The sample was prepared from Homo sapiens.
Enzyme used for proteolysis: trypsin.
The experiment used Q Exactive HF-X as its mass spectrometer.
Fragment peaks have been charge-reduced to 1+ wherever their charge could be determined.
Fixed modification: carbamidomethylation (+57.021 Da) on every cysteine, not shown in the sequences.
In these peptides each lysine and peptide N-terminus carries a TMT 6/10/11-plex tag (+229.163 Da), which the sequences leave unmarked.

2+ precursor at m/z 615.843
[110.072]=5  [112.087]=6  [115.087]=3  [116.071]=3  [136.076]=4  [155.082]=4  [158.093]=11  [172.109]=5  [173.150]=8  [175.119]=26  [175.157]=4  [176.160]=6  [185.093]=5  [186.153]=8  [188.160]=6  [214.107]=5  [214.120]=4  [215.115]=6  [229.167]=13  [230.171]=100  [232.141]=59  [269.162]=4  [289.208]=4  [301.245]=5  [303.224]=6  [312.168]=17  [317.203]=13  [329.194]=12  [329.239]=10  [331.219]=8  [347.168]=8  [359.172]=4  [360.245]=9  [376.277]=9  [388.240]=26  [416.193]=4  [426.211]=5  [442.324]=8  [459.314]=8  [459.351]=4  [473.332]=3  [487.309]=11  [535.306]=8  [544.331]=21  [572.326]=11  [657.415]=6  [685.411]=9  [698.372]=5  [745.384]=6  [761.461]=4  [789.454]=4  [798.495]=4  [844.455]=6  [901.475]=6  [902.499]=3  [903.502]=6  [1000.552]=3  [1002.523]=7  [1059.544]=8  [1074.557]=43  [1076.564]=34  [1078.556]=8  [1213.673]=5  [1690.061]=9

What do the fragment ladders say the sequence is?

The precursor's neutral mass is 1229.671 Da, given m/z 615.843 and charge 2+.

y ladder as read from the C-terminus, with water plus a proton (19.018) as the base:
y1 175.119: +156.101 = R
y2 232.141: +57.022 = G
y3 329.194: +97.053 = P
From the last y ion up to MH+: 901.48 = an unassigned stretch

Reading the b ions from the N-terminus, with a proton (1.007) as the start:
b1 331.219: +330.212 = T with the terminal +229.16
b2 388.240: +57.021 = G
b3 487.309: +99.069 = V
b4 544.331: +57.022 = G
b ion 902.499: +358.168 = an unassigned stretch
From the last b ion to the whole peptide (MH+ - H2O): 310.17 = an unassigned stretch

These steps get as far as TGVG(358.168 Da)PGR, leaving the gaps open.

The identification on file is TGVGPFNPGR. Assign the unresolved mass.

358.168: PFN, 358.164 by calculation
The peptide's calculated mass is 1229.672 Da.

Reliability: almost certain
Fragment assignments: Imm-R-NH3 112.09, y1-NH3 158.09, y1 175.12, internal GVG 214.12, y2-NH3 215.12, cleaved tag 230.17, y2 232.14, a1 303.22, y3-NH3 312.17, y3 329.19, b1 331.22, internal PFN 359.17, a2 360.25, b2 388.24, internal GPFN 416.19, y4-NH3 426.21, a3 459.31, b3 487.31, b4 544.33, b7 902.50